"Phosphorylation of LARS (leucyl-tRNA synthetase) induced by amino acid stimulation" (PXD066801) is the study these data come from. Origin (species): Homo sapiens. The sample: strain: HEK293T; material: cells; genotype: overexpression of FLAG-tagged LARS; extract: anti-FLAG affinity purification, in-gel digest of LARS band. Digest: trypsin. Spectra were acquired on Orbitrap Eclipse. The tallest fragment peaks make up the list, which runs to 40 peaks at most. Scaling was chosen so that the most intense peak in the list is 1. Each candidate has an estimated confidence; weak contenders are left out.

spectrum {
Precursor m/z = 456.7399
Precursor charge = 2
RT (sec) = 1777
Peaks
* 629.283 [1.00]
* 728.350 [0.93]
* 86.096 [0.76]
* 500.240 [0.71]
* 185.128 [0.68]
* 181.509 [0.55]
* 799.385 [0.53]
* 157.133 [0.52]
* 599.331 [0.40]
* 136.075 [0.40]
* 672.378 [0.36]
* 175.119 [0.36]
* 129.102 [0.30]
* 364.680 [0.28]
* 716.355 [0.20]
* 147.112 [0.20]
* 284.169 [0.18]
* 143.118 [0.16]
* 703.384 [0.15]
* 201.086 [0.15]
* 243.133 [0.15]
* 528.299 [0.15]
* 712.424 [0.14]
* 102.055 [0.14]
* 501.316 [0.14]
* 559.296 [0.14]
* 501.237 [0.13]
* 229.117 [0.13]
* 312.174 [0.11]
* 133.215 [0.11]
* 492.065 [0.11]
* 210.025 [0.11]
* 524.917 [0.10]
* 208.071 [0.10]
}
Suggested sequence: LAVEGMHR
Assignment confidence: 99%
PTMs: none
Formula: C38H65N13O11S
Explained intensity: 58%
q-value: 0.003
Protein: Leucine--tRNA ligase, cytoplasmic (LARS1, Q9P2J5)
Taxon: Homo sapiens
Neutral mass: 911.465 Da
Peptide ends: one end was not made by the enzyme
Residues the ladder does not order: G5-M6
Fragment ions:
- 175.119: y1
- 312.174: y2
- 500.240: y4
- 629.283: y5
- 728.350: y6
- 364.680: y6²⁺
- 799.385: y7
- 185.128: b2
- 157.133: a2
- 229.117: VE internal
- 86.096: immonium L/I
- 102.055: immonium E